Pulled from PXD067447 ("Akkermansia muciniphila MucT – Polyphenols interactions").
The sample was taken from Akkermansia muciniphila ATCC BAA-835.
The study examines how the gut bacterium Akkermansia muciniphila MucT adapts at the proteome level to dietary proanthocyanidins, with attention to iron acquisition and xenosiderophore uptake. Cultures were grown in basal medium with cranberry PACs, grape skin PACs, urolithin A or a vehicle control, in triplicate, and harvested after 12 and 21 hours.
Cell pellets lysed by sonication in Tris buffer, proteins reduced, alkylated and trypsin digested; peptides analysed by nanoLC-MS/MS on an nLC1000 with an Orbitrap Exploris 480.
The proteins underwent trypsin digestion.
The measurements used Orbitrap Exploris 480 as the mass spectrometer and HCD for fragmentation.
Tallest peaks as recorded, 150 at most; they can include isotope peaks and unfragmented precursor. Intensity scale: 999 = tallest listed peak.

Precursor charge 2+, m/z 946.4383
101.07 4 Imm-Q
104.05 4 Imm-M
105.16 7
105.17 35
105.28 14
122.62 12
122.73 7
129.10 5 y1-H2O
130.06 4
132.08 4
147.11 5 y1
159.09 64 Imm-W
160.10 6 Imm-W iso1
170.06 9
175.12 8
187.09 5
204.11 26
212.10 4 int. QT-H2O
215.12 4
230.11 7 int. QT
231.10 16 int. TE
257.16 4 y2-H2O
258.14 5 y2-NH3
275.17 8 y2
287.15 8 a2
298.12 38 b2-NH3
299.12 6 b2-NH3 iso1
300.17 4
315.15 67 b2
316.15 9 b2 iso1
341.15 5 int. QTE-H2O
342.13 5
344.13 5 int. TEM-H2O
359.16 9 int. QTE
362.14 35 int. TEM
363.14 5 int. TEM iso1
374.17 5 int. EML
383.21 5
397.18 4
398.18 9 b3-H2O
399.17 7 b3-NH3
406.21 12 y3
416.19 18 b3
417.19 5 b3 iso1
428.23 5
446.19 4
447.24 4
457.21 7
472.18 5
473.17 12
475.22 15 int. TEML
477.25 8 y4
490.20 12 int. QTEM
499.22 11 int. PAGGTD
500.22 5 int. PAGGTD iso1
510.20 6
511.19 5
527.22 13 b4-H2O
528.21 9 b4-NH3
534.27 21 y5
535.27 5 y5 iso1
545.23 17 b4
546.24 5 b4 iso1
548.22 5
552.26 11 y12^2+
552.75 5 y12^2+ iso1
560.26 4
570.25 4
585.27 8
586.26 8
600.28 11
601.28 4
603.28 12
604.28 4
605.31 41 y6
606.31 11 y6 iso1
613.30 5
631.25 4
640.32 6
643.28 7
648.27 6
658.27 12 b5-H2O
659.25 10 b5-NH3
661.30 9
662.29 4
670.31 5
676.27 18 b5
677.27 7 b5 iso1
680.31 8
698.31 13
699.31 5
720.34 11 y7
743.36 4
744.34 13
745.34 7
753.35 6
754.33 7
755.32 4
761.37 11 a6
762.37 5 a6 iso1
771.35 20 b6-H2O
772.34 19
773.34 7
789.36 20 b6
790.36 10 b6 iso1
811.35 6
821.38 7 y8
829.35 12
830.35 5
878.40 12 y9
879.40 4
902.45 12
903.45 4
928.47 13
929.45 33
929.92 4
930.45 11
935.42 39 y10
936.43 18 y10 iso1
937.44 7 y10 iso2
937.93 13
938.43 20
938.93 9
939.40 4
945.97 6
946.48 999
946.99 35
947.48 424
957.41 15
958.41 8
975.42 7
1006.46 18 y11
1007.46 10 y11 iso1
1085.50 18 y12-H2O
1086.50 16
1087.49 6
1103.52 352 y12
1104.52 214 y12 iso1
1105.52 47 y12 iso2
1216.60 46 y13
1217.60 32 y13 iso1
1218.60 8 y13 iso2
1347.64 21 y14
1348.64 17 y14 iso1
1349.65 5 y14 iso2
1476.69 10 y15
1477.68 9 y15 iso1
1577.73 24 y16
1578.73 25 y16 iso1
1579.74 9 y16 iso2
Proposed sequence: WQTEMLPAGGTDAGAMQK
Confidence in the match: firm, 99%
PTMs: none | Monoisotopic mass: 1890.8604 Da | Error: +0.9 ppm | Matched intensity: 44% | Bonds covered: 16 of 17 | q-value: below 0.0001 | From protein: Peptidase M42 family protein (Amuc_0867, B2UQG5) | Species: Akkermansia muciniphila | Measured neutral mass: 1890.862 Da | Residues whose order the peaks leave open: W1-Q2